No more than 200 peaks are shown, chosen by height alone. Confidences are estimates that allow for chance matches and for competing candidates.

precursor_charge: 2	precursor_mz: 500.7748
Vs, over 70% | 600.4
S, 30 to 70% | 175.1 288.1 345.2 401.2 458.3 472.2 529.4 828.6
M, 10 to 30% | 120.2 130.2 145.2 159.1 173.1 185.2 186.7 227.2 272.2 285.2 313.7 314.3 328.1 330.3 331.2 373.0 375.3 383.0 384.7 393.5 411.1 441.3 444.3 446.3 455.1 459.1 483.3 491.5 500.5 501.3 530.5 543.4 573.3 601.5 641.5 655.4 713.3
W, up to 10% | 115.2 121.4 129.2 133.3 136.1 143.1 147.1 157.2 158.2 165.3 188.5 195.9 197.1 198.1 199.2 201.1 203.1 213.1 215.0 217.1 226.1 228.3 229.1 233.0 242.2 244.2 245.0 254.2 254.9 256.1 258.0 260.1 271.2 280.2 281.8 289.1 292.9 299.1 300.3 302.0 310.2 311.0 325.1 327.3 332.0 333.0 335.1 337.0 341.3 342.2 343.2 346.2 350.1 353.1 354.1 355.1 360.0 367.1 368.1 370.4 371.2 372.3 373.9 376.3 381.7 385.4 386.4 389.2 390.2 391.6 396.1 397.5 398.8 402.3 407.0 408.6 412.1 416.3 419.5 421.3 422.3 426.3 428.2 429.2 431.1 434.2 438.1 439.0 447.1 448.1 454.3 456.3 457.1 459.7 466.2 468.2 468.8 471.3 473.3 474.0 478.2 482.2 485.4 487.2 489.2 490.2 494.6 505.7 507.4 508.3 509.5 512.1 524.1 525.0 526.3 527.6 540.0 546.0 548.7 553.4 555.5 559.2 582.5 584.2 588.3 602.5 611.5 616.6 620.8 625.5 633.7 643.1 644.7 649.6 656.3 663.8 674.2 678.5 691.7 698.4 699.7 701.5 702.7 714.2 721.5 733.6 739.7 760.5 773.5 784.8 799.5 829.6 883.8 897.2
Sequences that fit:
  [Carbamyl]-EDLAAIGIR, probability 90%
PTMs: carbamylation on the N-terminus | Chemical formula: C42H73N13O15 | Error: +0.1 ppm | Matched intensity: 31% | Bond coverage: 8 of 8 | Source protein: Arginine--tRNA ligase (argS, A9W7L3) | Position in protein: 246-254 | Protein's organism: Methylorubrum extorquens | Order not shown by the fragments: none
What each peak is: y1 (175.1), y3 (345.2), y4 (458.3), y5 (529.4), y6 (600.4), y8 (828.6), b1 (173.1), b2 (288.1), b3 (401.2), b4 (472.2), b7 (713.3), y4-NH3 (441.3), a2 (260.1), b3 isotope (402.3), b4 isotope (473.3), y5 isotope (530.5), y6 isotope (601.5), b7 isotope (714.2), y8 isotope (829.6)

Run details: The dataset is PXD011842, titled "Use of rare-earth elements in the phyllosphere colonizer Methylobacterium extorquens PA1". The sample was prepared from Methylorubrum extorquens PA1. The sample: strain: PA1; material: bacterial cells. Digestion enzyme: trypsin. Instrument = Orbitrap Fusion; fragmentation = HCD. Fragments were measured at unit resolution, so match them within 0.5 m/z.